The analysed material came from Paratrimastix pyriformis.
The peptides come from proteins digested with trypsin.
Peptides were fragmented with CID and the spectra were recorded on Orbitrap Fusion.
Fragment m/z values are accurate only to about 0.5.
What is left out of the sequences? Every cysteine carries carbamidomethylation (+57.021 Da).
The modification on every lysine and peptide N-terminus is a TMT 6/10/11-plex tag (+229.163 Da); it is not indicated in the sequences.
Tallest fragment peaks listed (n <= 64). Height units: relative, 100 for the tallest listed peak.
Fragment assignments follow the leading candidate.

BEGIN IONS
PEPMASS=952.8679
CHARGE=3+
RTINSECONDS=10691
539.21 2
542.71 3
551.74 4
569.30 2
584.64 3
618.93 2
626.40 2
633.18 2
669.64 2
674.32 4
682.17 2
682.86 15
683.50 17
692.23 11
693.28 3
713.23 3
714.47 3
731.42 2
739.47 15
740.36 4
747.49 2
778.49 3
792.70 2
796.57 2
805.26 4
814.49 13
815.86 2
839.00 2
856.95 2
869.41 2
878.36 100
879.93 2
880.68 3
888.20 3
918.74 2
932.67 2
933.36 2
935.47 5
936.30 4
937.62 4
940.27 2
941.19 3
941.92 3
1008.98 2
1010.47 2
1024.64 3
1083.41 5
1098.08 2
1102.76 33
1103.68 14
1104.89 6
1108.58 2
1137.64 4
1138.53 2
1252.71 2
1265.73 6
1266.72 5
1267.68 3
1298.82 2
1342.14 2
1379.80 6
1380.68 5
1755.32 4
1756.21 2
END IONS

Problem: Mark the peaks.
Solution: 692.23 y6 | 918.74 y8 | 1102.76 y10 | 1265.73 y11 | 1379.80 y12 | 584.64 b3 | 814.49 b5 | 1024.64 b7 | 682.86 b10++ | 739.47 b11++ | 1755.32 b13 | 878.36 b13++ | 1083.41 b17++ | 674.32 y6-H2O | 693.28 y6 M+1 | 1103.68 y10 M+1 | 1266.72 y11 M+1 | 1380.68 y12 M+1 | 1756.21 b13 M+1

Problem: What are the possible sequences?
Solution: QLLETPLLNLINYPSLICTNAAR
Confidence in the match: 99%

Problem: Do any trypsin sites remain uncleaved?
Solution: None present.

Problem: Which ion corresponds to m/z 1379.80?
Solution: The peak at m/z 1379.80 is the ion y12, which here means the last 12 residues (NYPSLICTNAAR), charge 1+.